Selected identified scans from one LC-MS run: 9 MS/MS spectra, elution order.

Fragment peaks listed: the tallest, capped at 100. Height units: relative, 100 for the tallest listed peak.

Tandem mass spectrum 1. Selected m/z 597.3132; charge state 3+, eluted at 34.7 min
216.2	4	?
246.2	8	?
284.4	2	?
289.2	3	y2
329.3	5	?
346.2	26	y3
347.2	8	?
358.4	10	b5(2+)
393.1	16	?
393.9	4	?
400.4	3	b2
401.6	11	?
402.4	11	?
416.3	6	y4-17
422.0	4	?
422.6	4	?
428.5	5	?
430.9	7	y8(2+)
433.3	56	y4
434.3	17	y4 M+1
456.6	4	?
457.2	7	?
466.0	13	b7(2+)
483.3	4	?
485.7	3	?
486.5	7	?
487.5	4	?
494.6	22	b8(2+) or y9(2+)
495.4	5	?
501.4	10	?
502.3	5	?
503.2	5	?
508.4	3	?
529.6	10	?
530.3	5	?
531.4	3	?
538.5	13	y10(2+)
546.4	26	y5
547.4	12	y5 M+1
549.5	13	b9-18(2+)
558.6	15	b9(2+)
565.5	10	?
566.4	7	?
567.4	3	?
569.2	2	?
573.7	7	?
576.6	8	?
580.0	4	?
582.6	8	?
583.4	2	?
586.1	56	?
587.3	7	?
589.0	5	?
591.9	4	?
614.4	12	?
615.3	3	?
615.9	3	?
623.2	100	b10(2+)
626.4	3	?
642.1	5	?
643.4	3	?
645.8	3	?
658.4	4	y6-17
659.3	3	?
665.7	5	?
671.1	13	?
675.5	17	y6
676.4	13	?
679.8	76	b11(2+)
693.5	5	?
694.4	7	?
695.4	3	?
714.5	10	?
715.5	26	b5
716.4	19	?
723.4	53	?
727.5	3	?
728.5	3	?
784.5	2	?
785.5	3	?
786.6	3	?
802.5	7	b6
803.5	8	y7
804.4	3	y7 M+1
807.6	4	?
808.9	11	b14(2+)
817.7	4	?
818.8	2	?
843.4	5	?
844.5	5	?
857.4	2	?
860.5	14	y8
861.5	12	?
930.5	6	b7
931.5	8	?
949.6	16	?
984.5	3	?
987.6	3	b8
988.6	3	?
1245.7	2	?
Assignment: [TMT6plex]-VASVESQGQEISGNR
Conf.: secure, 99%
Bonds covered: 11 of 14 | Precursor neutral mass: 1788.918 Da

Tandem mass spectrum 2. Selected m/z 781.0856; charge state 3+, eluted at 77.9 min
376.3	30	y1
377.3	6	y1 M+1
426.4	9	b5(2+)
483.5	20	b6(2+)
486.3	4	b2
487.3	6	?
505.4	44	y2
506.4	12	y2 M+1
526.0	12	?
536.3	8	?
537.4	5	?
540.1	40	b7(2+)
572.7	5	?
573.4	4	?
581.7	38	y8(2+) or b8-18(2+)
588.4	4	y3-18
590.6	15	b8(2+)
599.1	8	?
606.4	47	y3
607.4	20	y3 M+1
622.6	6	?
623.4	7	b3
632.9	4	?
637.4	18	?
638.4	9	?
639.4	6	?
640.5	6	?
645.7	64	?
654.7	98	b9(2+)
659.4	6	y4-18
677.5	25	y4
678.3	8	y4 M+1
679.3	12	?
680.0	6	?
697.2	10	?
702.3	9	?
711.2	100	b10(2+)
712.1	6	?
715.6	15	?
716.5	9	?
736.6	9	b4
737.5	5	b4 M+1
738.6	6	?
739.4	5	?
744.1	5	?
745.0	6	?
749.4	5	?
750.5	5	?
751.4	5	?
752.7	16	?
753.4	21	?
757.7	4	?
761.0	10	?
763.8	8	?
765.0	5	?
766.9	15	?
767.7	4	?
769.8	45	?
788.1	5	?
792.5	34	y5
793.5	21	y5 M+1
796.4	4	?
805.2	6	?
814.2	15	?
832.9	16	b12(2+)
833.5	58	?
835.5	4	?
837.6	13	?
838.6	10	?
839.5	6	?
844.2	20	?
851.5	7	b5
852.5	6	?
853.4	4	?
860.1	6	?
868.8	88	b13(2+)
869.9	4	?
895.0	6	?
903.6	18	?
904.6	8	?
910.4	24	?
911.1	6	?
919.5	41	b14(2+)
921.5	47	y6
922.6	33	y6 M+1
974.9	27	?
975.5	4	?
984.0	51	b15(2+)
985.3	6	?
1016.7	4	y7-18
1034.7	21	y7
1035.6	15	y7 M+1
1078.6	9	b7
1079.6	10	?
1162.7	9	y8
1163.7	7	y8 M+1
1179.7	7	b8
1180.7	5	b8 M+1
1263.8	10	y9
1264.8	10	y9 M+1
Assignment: [TMT6plex]-QQHIDNITQIEDATEK[TMT6plex]
Conf.: secure, 99%
Bonds covered: 14 of 15 | Precursor neutral mass: 2340.235 Da

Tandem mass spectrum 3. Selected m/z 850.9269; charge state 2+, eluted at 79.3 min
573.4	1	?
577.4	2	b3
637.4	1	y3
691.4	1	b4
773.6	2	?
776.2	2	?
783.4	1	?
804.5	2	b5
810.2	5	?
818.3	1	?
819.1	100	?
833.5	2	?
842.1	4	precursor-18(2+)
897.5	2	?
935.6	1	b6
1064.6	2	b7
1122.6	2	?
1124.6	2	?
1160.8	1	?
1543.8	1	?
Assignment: [TMT6plex]-SMENIMEM[Oxidation]NK[TMT6plex]
Conf.: probable, 90%
Bonds covered: 5 of 9 | Precursor neutral mass: 1699.839 Da

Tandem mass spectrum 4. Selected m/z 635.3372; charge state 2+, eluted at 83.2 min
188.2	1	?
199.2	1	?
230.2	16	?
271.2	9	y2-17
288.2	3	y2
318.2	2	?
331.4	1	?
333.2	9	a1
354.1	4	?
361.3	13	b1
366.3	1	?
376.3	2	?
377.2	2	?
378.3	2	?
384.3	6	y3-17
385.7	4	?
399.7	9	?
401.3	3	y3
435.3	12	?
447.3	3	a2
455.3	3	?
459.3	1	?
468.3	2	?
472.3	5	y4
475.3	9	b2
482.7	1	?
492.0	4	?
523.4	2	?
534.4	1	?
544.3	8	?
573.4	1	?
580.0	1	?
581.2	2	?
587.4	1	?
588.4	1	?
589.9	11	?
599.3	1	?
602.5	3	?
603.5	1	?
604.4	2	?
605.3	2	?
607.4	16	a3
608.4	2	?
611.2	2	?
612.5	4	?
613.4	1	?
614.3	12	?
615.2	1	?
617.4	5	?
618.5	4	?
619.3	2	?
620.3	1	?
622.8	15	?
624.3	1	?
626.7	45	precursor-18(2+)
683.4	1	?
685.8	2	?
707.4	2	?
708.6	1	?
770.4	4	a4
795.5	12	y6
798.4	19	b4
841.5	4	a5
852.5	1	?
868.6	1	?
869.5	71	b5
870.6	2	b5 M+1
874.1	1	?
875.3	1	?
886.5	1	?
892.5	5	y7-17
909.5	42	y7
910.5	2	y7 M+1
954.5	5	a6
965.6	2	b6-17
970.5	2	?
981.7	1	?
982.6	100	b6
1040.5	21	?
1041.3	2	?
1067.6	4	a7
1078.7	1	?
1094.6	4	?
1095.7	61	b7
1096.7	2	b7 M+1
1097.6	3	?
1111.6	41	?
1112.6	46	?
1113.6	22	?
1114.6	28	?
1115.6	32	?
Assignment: [TMT6plex]-MNC[Carbamidomethyl]YALIR
Conf.: secure, 99%
Bonds covered: 6 of 7 | Precursor neutral mass: 1268.660 Da

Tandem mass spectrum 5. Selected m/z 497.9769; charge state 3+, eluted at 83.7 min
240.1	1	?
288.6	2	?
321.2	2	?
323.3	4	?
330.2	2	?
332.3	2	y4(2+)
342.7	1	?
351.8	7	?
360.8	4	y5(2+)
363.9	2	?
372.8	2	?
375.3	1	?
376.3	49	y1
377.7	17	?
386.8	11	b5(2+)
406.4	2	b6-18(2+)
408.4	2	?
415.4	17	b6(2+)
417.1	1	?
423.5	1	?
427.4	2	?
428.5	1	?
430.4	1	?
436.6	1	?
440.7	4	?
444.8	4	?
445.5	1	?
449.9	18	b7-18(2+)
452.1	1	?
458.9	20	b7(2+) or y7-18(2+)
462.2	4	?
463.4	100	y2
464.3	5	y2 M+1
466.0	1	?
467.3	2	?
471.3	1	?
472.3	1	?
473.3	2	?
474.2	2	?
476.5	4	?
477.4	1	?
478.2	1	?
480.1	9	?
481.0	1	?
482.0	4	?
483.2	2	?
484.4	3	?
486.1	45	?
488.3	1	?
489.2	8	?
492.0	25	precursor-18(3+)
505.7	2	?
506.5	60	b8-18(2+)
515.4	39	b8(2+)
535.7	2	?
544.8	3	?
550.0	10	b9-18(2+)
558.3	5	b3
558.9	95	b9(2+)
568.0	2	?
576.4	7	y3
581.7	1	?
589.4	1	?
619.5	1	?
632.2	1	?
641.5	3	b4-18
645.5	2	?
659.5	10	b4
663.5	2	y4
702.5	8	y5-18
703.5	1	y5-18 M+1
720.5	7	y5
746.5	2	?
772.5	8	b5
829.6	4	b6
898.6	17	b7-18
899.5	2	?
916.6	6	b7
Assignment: [TMT6plex]-TVQTLGSLSK[TMT6plex]
Conf.: secure, 99%
Bonds covered: 7 of 9 | Precursor neutral mass: 1490.909 Da

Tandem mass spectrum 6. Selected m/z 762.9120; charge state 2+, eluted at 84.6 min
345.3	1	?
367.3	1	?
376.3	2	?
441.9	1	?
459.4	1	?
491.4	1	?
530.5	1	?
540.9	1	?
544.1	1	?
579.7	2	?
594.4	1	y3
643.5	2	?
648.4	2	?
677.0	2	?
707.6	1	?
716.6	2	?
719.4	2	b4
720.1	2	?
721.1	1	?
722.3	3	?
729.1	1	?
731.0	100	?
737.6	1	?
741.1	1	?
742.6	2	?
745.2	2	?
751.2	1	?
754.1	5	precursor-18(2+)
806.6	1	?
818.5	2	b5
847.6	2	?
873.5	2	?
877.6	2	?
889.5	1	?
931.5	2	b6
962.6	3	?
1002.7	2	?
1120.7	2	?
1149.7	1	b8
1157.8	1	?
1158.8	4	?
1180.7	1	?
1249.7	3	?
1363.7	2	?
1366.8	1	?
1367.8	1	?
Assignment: [TMT6plex]-DMNEVLAM[Oxidation]K[TMT6plex]
Conf.: probable, 90%
Bonds covered: 4 of 8 | Precursor neutral mass: 1523.809 Da

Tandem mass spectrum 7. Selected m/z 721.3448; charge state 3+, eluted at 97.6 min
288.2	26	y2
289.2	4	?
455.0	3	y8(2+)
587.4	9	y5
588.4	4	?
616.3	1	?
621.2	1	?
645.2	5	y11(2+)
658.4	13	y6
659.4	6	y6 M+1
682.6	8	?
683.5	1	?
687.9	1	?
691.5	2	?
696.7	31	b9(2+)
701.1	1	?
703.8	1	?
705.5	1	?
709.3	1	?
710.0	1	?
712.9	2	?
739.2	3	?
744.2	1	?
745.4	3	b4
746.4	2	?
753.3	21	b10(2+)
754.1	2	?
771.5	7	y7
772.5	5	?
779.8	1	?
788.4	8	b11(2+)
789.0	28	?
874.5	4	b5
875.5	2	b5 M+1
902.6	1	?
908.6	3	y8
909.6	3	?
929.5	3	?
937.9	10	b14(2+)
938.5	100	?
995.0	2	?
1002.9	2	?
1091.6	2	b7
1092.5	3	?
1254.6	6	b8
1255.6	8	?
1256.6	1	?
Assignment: [TMT6plex]-EAWEEC[Carbamidomethyl]GYHLAPSDLR
Conf.: secure, 99%
Bonds covered: 8 of 15 | Precursor neutral mass: 2161.013 Da

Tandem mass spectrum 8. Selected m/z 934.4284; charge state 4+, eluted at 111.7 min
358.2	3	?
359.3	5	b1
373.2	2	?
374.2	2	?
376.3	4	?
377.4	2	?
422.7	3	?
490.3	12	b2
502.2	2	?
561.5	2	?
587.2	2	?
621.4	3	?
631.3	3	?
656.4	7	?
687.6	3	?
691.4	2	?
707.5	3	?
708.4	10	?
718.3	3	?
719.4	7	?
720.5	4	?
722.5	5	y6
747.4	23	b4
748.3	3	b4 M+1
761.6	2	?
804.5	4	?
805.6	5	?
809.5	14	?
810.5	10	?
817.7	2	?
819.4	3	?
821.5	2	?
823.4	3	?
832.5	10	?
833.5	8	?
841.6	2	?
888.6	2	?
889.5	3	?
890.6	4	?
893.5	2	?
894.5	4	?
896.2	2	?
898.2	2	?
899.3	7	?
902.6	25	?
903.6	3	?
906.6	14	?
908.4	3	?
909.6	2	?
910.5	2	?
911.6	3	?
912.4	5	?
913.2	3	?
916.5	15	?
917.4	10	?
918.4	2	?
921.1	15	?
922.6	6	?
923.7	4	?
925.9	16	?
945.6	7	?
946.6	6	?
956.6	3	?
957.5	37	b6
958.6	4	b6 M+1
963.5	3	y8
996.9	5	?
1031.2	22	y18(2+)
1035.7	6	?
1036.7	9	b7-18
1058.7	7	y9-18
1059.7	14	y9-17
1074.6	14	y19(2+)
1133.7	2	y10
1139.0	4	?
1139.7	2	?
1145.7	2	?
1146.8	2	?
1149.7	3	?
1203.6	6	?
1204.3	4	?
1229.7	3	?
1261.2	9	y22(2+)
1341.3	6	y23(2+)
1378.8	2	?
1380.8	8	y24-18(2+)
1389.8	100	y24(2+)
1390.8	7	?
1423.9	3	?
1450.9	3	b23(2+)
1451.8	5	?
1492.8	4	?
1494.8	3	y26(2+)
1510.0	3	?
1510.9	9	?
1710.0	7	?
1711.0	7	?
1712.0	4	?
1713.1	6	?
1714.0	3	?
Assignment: [TMT6plex]-EMPC[Carbamidomethyl]PLPC[Carbamidomethyl]DEESPEAELHNHGIQINSC[Carbamidomethyl]SVR
Conf.: secure, 99%
Bonds covered: 12 of 29 | Precursor neutral mass: 3733.684 Da

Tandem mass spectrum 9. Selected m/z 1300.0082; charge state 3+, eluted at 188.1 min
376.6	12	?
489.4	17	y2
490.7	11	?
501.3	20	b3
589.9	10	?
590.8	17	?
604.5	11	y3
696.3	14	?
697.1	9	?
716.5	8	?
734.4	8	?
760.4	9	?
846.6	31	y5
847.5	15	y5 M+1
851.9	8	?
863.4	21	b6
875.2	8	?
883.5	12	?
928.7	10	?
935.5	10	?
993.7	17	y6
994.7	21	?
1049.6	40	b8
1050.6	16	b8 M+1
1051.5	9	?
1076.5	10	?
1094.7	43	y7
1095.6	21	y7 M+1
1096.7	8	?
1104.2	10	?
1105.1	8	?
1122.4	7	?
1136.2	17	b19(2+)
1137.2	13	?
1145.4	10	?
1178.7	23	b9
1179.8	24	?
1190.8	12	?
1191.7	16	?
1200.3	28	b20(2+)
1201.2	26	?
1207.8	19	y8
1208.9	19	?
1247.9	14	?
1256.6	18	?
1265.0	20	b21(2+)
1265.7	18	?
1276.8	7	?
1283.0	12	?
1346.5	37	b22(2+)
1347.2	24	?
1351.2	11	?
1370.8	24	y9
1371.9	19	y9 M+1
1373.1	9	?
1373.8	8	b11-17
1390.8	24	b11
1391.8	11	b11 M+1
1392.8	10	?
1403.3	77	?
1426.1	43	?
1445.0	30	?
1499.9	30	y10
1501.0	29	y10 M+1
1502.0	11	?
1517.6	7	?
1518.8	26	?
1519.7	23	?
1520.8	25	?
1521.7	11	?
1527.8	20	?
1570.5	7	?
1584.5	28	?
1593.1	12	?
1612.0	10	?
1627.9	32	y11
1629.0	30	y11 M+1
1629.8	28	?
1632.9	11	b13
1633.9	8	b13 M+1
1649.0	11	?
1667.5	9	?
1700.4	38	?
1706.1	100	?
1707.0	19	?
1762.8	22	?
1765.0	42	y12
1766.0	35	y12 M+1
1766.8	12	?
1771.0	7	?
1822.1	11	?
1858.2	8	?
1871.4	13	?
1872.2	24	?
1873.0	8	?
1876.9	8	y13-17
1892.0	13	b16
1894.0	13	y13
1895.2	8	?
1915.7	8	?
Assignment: [TMT6plex]-GVDNTFADELVELSTALEHQEYITFLEDLK[TMT6plex]
Conf.: secure, 99%
Bonds covered: 18 of 29 | Precursor neutral mass: 3897.003 Da

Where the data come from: Source species: Homo sapiens. Sample conditions: run type: fraction series; strain: Jurkat; material: cells; health: T-cell acute lymphoblastic leukemia cell line; time: 4 hours; tmt channels: vehicle (DMSO) x3, ALV1 1 µM, ALV2 1 µM; fraction: 12. The protease here was trypsin. The instrument in this experiment was Orbitrap Fusion Lumos; ions were fragmented by CID. MS2 resolution: low (0.5 m/z tolerance).